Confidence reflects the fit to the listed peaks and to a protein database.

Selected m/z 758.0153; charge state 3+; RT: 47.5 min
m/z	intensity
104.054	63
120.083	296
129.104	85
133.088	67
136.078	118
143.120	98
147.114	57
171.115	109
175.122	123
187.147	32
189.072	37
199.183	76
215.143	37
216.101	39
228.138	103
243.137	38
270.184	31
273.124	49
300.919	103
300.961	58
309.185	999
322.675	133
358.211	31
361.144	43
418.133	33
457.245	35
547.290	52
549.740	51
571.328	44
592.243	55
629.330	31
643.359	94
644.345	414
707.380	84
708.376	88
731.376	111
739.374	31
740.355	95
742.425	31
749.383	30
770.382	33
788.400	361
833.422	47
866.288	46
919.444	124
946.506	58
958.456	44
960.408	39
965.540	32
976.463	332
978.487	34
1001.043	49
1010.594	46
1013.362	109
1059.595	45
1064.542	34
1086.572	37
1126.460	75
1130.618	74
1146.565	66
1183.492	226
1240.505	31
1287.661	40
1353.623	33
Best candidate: YEM[Oxidation]SHSDFIGIGMGSPGTVDR
Assignment confidence: 99%
Error: +13.4 ppm; Bonds covered: 11 of 20; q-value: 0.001
Annotated peaks:
M immonium	104.05
F immonium	120.08
Y immonium	136.08
internal IG-CO	143.12
internal IG	171.12
y1	175.12
internal GM	189.07
internal GIG	228.14
y2-NH3	273.12
y6++	322.68
y5	547.29
b10++	592.24
y6	644.35
y7	731.38
y8-H2O	770.38
y8	788.40
b7	866.29
y9	919.44
y10-H2O	958.46
y10	976.46
b8	1013.36
b9	1126.46
y12	1146.57
b10	1183.49

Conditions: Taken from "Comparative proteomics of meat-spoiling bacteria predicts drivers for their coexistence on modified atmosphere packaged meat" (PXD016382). Sample details: material: bacterial cells; medium: meat simulation medium; time: exponential growth phase. Enzymatic digestion was performed using trypsin. How were the spectra acquired? On Q Exactive HF-X, using HCD.